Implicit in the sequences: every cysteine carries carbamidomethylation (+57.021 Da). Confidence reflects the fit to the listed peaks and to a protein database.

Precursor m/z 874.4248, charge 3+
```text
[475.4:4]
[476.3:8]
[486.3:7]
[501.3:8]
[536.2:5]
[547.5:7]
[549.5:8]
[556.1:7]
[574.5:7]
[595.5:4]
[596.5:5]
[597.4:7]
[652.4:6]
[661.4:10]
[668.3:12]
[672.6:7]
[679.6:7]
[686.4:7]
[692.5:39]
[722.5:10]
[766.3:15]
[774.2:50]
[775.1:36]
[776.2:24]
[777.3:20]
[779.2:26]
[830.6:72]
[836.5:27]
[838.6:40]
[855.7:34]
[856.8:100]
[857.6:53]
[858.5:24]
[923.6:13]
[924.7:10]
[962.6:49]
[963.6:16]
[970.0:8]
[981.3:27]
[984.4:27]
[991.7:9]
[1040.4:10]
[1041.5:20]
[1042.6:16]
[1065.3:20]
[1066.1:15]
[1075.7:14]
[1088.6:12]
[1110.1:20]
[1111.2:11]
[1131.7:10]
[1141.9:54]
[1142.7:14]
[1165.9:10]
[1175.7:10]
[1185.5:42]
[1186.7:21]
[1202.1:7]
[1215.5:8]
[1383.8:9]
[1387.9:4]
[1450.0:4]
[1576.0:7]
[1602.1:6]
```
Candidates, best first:
* DHSSIDTTRQELYLWDSVAASAR - 99%
Molecular formula: C112H173N33O40; Calculated mass: 2620.2518 Da; Precursor error: +0.3 ppm; Intensity explained: 42%; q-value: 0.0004; Neutral mass: 2620.253 Da; Order taken from the database: S4-I5, T7-L12, A19-R23
Assignments: [(475.4, "y5"), (574.5, "y6"), (661.4, "y7"), (692.5, "b12^2"), (774.2, "b13^2"), (830.6, "b14^2"), (836.5, "y22^3"), (923.6, "b15^2"), (962.6, "y9"), (963.6, "y9 M+1"), (981.3, "b16^2"), (984.4, "y17^2"), (1041.5, "y18^2"), (1065.3, "b18-H2O^2"), (1075.7, "y10"), (1141.9, "y20^2"), (1185.5, "y21^2"), (1383.8, "b12")]

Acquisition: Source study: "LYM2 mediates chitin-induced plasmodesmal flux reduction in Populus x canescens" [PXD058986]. Organism: Populus tremula x Populus alba. Conditions of this sample: strain: INRA 717-1B4; material: leaf; extract: chitin bead affinity pull-down, SDS-PAGE gel slice in-gel tryptic digest. Digestion enzyme: trypsin. Recorded on LTQ Orbitrap Velos. The fragment scans are low resolution (about ±0.5 m/z).